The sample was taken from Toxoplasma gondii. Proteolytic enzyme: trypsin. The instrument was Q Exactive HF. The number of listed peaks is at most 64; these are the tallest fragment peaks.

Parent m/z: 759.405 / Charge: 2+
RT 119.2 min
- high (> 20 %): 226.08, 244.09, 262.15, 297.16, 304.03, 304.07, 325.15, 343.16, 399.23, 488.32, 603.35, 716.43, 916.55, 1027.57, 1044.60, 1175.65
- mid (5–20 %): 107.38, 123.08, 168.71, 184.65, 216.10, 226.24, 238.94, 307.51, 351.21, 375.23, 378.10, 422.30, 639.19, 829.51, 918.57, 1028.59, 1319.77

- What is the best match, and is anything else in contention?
  1. ENVMQSLIDLLSR, probability 99%

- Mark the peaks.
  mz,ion
216.10,a2
226.08,b2-H2O
244.09,b2
262.15,y2
325.15,b3-H2O
343.16,b3
488.32,y4
603.35,y5
716.43,y6
829.51,y7
916.55,y8
1027.57,y9-NH3
1044.60,y9
1175.65,y10

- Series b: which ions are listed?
  b2 and b3.